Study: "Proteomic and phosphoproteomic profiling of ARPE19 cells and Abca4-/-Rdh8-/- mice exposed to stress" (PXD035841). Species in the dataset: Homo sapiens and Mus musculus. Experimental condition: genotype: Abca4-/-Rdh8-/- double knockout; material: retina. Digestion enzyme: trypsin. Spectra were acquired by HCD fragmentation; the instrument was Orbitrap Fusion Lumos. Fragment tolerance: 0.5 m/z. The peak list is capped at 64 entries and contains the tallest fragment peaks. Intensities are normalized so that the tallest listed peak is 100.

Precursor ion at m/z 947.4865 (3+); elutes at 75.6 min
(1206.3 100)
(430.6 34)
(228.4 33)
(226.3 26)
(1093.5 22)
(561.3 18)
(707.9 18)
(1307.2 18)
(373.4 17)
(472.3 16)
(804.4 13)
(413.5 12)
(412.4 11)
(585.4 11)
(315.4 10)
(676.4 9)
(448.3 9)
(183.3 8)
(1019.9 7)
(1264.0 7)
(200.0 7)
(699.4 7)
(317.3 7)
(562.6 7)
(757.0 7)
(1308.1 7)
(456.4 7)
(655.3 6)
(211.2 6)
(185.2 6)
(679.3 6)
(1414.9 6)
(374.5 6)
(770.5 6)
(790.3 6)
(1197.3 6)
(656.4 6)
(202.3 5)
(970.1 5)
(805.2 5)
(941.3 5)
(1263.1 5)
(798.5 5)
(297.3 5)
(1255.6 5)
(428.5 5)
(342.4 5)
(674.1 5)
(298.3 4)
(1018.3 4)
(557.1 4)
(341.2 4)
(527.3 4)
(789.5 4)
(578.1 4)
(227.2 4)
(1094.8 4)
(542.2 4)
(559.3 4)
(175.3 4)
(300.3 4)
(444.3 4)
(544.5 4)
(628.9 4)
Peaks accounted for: nothing assigned
Possible peptides: no confident match